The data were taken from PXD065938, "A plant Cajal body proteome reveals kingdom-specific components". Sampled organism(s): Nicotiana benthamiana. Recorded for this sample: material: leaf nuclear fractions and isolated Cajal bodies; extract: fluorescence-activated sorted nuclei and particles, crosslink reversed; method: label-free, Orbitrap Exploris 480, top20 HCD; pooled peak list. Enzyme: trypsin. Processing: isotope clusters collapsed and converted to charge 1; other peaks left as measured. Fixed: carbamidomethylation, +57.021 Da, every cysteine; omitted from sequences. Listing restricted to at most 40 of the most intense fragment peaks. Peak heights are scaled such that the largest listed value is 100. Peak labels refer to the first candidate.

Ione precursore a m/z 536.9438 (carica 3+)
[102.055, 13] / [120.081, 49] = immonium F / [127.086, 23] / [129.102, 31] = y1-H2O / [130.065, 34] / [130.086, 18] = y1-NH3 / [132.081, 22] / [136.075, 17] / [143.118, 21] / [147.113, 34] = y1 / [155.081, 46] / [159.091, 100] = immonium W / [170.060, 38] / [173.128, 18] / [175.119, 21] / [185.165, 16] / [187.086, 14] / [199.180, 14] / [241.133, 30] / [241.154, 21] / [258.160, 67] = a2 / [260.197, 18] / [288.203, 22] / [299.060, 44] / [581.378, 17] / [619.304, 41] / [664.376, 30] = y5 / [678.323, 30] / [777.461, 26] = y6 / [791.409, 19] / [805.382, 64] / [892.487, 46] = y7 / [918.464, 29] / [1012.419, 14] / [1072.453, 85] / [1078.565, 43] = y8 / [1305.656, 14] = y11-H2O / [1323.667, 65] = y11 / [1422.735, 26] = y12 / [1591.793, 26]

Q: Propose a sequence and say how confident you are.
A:
  WVSGTWDLNQFKK [99%]

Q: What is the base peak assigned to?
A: m/z 159.091, ion immonium W, the immonium ion of tryptophan.

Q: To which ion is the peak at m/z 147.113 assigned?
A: mz=147.113; ion=y1; description=the last residue (K), charge 1+

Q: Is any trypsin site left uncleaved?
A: Missed cleavage count: 1; located after K12.